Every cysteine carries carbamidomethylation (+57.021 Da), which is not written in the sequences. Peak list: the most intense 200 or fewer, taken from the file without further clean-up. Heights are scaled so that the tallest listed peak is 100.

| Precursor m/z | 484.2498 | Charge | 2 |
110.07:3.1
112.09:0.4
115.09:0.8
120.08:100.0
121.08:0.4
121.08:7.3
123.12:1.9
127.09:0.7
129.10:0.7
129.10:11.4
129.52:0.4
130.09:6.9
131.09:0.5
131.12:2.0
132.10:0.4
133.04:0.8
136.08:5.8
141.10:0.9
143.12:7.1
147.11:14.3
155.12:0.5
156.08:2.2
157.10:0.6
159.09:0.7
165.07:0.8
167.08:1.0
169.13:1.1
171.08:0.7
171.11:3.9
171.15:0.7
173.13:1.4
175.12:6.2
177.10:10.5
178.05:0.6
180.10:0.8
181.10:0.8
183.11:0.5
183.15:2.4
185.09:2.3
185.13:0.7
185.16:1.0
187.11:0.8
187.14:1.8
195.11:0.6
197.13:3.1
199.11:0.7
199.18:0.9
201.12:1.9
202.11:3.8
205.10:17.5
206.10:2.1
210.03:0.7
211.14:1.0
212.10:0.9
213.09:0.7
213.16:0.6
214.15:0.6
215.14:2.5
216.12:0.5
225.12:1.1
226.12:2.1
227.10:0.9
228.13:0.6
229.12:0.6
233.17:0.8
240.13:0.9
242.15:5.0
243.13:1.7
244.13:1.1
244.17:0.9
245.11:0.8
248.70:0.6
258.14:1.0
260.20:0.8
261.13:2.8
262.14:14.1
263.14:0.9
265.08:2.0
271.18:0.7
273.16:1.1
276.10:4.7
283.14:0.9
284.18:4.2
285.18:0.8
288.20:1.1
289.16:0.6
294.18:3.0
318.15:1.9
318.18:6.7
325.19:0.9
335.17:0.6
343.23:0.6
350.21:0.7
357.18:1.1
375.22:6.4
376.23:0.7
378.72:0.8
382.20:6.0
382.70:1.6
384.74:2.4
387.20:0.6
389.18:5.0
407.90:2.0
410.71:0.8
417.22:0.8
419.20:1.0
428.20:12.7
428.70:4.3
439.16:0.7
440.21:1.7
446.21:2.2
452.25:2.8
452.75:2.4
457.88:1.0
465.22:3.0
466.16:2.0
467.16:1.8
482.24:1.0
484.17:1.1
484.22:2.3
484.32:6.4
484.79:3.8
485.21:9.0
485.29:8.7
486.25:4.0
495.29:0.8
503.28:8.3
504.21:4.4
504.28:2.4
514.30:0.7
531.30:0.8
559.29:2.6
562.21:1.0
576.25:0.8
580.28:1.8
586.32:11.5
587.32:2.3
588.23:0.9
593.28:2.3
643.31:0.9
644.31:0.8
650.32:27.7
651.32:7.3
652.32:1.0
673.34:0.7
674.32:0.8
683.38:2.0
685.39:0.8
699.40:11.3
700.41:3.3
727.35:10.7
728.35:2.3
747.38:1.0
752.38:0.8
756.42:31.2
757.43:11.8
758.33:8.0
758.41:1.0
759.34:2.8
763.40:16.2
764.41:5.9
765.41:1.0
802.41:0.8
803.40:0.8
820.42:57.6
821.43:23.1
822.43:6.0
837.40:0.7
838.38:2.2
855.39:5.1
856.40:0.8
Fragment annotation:
  147.11 y_1
  262.14 y_2
  375.22 y_3
  503.28 y_4
  650.32 y_5
  763.40 y_6
  382.20 y_6 2+
  820.42 y_7
  410.71 y_7 2+
  205.10 b_2
  318.18 b_3
  465.22 b_4
  593.28 b_5
  129.10 y_1-H2O
  130.09 y_1-NH3
  244.13 y_2-H2O
  245.11 y_2-NH3
  486.25 y_4-NH3
  586.32 y_5-CH4SO
  699.40 y_6-CH4SO
  350.21 y_6-CH4SO 2+
  756.42 y_7-CH4SO
  802.41 y_7-H2O
  378.72 y_7-CH4SO 2+
  576.25 b_5-NH3
  177.10 a_2
  452.25 parent-CH4SO 2+
  143.12 internal-GL-CO
  171.11 internal-GL
  201.12 internal-LD-CO
  214.15 internal-QL-CO
  229.12 internal-LD
  242.15 internal-QL
  261.13 internal-LM[+15.9949]
  276.10 internal-M[+15.9949]Q
  318.15 internal-GLM[+15.9949]
  357.18 internal-QLD
  389.18 internal-LM[+15.9949]Q
  446.21 internal-GLM[+15.9949]Q
  504.21 internal-M[+15.9949]QLD
  120.08 immonium F
  121.08 immonium F iso1
  131.09 y_1-NH3 iso1
  206.10 b_2 iso1
  263.14 y_2 iso1
  376.23 y_3 iso1
  382.70 y_6 2+ iso1
  452.75 parent-CH4SO 2+ iso1
  504.28 y_4 iso1
  587.32 y_5-CH4SO iso1
  651.32 y_5 iso1
  652.32 y_5 iso2
  700.41 y_6-CH4SO iso1
  757.43 y_7-CH4SO iso1
  764.41 y_6 iso1
  765.41 y_6 iso2
  821.43 y_7 iso1
  822.43 y_7 iso2
Proposed peptide: FGLM[+15.9949]QLDK
P(correct): 0.99
Mods: oxidation on M4; Monoisotopic mass: 966.4845 Da; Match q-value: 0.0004; Taxon: Homo sapiens; Observed mass: 966.485 Da; Order not shown by the fragments: none

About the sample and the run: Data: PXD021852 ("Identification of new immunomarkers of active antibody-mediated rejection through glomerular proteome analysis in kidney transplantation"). The sample under study is from Homo sapiens. Experimental condition: material: laser-microdissected glomeruli from FFPE kidney allograft biopsy. Digestion protease: trypsin. Instrument for these spectra: Orbitrap Fusion Lumos.